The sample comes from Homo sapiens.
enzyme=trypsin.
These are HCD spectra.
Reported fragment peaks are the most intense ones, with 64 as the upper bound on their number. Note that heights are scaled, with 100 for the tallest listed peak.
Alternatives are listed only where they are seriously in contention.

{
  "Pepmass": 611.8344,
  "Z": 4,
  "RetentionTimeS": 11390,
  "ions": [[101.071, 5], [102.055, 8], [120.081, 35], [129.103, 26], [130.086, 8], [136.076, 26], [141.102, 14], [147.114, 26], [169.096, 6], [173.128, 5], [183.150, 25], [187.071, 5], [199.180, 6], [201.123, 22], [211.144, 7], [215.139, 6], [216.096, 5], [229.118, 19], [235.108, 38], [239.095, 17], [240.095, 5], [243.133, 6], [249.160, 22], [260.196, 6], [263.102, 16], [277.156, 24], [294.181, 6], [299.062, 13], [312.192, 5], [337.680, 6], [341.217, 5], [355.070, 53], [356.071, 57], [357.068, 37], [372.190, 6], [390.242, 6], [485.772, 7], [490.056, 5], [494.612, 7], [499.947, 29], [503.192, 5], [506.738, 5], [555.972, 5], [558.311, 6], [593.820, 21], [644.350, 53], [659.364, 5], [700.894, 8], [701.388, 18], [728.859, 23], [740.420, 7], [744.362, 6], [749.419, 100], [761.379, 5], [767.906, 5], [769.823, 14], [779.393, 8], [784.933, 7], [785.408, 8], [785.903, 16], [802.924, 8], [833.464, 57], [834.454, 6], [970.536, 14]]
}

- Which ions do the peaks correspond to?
  101.071 -> Q immonium, 102.055 -> E immonium, 129.103 -> y1-H2O, 130.086 -> y1-NH3, 136.076 -> Y immonium, 141.102 -> int PA-CO, 147.114 -> y1, 169.096 -> int PA, 173.128 -> int LS-CO, 183.150 -> int PL-CO, 201.123 -> int LS, 211.144 -> int PL, 215.139 -> int LT, 243.133 -> int EL, 249.160 -> a2, 260.196 -> y2, 277.156 -> b2, 294.181 -> int PLT-H2O, 312.192 -> int PLT, 390.242 -> b3, 499.947 -> y13+++, 555.972 -> y15+++, 558.311 -> y9++, 593.820 -> y10++, 644.350 -> y11++, 700.894 -> y12++, 740.420 -> y13-H2O++, 749.419 -> y13++, 761.379 -> b7-H2O, 779.393 -> b7, 784.933 -> y14++, 833.464 -> y15++

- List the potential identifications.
  YLLSQSSPAPLTAAEEELRQIK - 99%

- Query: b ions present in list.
  b2, b3 and b7.

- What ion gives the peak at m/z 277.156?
  m/z 277.156: b2, the first 2 residues (YL), charge 1+.